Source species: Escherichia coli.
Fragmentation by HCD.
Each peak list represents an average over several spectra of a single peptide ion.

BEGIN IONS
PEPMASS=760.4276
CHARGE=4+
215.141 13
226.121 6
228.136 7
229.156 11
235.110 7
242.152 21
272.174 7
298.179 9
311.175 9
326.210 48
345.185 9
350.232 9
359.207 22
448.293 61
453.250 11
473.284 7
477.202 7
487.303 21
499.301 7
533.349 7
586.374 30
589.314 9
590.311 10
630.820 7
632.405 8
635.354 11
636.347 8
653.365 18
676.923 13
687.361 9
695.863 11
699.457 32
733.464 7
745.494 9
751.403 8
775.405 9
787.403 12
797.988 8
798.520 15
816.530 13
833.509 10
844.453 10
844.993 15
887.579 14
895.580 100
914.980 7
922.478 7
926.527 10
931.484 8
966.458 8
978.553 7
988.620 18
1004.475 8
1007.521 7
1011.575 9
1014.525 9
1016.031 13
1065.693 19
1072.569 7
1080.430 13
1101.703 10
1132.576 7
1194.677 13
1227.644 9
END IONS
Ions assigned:
* 228.14 = int(LN)
* 242.15 = int(QL)
* 345.19 = int(SSLG)
* 350.23 = y6^2
* 359.21 = y3
* 448.29 = y8^2
* 477.20 = b4
* 487.30 = y4
* 533.35 = y10^2
* 586.37 = y5
* 630.82 = b11^2
* 676.92 = y13^2
* 687.36 = b12^2
* 699.46 = y6
* 733.46 = y14^2
* 775.41 = b7
* 787.40 = b14^2
* 797.99 = y15^2
* 798.52 = y7
* 833.51 = y16^2
* 895.58 = y8
* 926.53 = b26^3
* 1004.48 = b9
* 1007.52 = b19-NH3^2
* 1016.03 = b19^2
* 1065.69 = y10
* 1072.57 = b20^2
* 1132.58 = b10
Candidate: AEFEKGLNDKQLAEISSLGLPVIVKPSR
Estimated confidence: high, 99%
Calculated monoisotopic mass: 3037.6812 Da; Cleavages seen: 18 of 27; Stretches of unproven order: A1-E4, K5-L7, N8-D9, S16-L18, S27-R28